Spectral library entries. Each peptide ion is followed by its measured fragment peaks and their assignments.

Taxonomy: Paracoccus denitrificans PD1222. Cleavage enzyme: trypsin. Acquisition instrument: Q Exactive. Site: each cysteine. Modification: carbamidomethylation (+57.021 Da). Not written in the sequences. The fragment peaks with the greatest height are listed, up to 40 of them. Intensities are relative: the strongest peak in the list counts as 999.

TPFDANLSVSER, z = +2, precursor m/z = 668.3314
[112.087,93] = imm. R-17
[120.081,950] = imm. F
[155.081,79]
[158.093,100] = y1-17
[171.113,862] = a2
[173.129,93]
[175.119,825] = y1
[181.097,79] = b2-18
[199.108,578] = b2
[217.134,468] = internal PF-28
[233.165,179]
[235.108,144] = internal FD-28
[245.129,210] = internal PF
[261.160,217]
[263.102,170] = internal FD
[305.162,92]
[328.166,112] = b3-18
[346.177,175] = b3
[357.223,97]
[360.156,391] = internal PFD
[391.193,255] = y3
[431.197,135]
[461.203,231] = b4
[490.262,205] = y4
[528.208,84]
[532.239,99] = b5
[577.294,755] = y5
[617.807,533] = y11^2+
[645.852,75]
[652.348,135]
[659.329,128] = prec-18^2+
[690.379,398] = y6
[720.365,70]
[804.421,605] = y7
[875.458,686] = y8
[977.442,74]
[978.501,170]
[990.487,999] = y9
[1137.554,825] = y10
[1160.622,99]
Match confidence: 0.99

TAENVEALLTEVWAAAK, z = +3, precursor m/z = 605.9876
[129.103,160] = y1-18
[130.065,999]
[136.076,332]
[145.097,658] = y3^2+
[147.113,227] = y1
[159.092,927] = imm. W
[170.061,155]
[173.093,442] = b2
[175.120,241]
[186.125,118]
[197.129,129]
[201.088,131] = internal AE
[203.103,202] = internal TE-28
[213.088,145] = internal TE-18
[218.150,320] = y2
[231.098,295] = internal TE
[258.124,199] = internal WA
[274.188,236]
[289.188,362] = y3
[302.136,158] = b3
[329.162,134] = internal WAA
[343.163,124] = internal ENV
[360.224,480] = y4
[414.198,169] = internal AENV
[416.179,117] = b4
[490.261,326]
[515.246,197] = b5
[546.304,695] = y5
[603.347,270]
[644.288,139] = b6
[645.373,601] = y6
[697.316,184] = b7-18
[698.296,199] = b7-17
[715.328,289] = b7
[766.406,149]
[774.415,477] = y7
[810.401,175] = b8-18
[828.406,235] = b8
[875.463,877] = y8
[988.544,245] = y9
Match confidence: 0.99

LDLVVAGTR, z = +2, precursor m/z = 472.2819
[70.066,84]
[72.082,173] = imm. V
[74.061,27] = imm. T
[84.081,22]
[86.097,999] = imm. L/I
[101.072,22]
[104.053,31]
[112.087,22] = imm. R-17
[120.081,58]
[129.103,25]
[136.076,23]
[143.118,31] = internal VA-28
[147.113,30]
[157.134,26]
[158.093,27] = y1-17
[171.113,27] = internal VA
[175.119,122] = y1
[183.113,50]
[185.165,91] = internal LV-28
[187.144,122]
[196.145,93]
[201.124,120] = a2
[213.160,55] = internal LV
[215.139,53]
[224.140,29]
[229.118,196] = b2
[314.210,19] = a3
[328.186,46] = internal DLV
[333.190,66] = y3
[342.203,124] = b3
[395.264,29]
[404.226,154] = y4
[503.294,416] = y5
[506.279,24]
[602.362,202] = y6
[643.341,29]
[715.449,135] = y7
[720.369,33]
[730.405,75]
[830.475,80] = y8
Match confidence: 0.99

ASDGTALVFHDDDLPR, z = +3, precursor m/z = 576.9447
[120.081,246] = imm. F
[129.103,129]
[131.082,759] = a2
[141.066,221] = b2-18
[157.061,144]
[157.134,140] = internal AL-28
[159.077,595] = b2
[173.129,258]
[175.120,286] = y1
[185.129,202] = internal AL
[201.124,123]
[203.067,160] = internal SD
[212.103,198]
[255.146,131] = y2-17
[256.093,376] = b3-18
[272.172,222] = y2
[274.103,202] = b3
[327.130,284]
[345.141,183] = internal DGTA
[385.256,735] = y3
[414.160,145] = b5-18
[434.202,394] = y7^2+
[458.223,125]
[485.299,183]
[500.286,228] = y4
[507.736,309] = y8^2+
[557.271,170] = y9^2+
[613.812,207] = y10^2+
[615.313,266] = y5
[649.332,212] = y11^2+
[728.366,182] = y13^2+
[730.339,527] = y6
[785.879,133] = y14^2+
[795.384,136]
[867.396,606] = y7
[872.544,111]
[1014.465,999] = y8
[1025.507,439]
[1113.532,461] = y9
[1226.636,118]
Match confidence: 0.99

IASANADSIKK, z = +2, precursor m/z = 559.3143
[84.045,45]
[84.082,118] = imm. K-17
[86.097,999] = imm. L/I
[110.072,91]
[129.102,192] = y1-18
[130.086,70] = y1-17
[131.082,64] = internal AS-28
[147.113,105] = y1
[155.082,89]
[157.134,541] = a2
[159.077,96] = internal AS
[175.119,26]
[185.129,383] = b2
[212.104,57]
[234.145,55]
[254.150,43] = b3-18
[272.161,56] = b3
[275.208,73] = y2
[276.166,40]
[284.124,42]
[385.170,41]
[388.219,20] = y7^2+
[430.240,53]
[431.243,55]
[467.254,104] = y9^2+
[475.323,85] = y4
[502.773,71] = y10^2+
[549.772,63]
[590.351,65] = y5
[634.315,74]
[661.383,55] = y6
[733.381,47]
[775.430,138] = y7
[834.427,26]
[846.466,89] = y8
[860.426,25]
[915.489,23] = y9-18
[933.501,385] = y9
[1004.538,178] = y10
[1020.493,75]
Match confidence: 0.95
Not ruled out: IASANGESIKK (0.05)

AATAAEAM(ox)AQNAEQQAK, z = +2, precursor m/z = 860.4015
[129.103,216] = y1-18
[143.083,183] = b2
[155.081,159] = internal AT-18
[173.092,166] = internal AT
[176.555,139]
[201.086,151] = internal AE
[218.152,423] = y2
[226.119,999] = b3-18
[227.413,193]
[244.129,618] = b3
[297.154,902] = b4-18
[315.166,627] = b4
[346.210,171] = y3
[368.193,259] = b5-18
[373.166,184]
[386.204,511] = b5
[426.198,229]
[474.269,246] = y4
[497.233,193] = b6-18
[515.248,181] = b6
[568.274,192] = b7-18
[603.309,258] = y5
[626.324,191]
[674.353,186] = y6
[788.391,961] = y7
[842.408,179]
[916.450,563] = y8
[987.490,661] = y9
[1070.521,215] = y10-64
[1134.528,534] = y10
[1141.557,214] = y11-64
[1205.564,759] = y11
[1270.602,231] = y12-64
[1334.607,507] = y12
[1335.581,183]
Match confidence: 0.99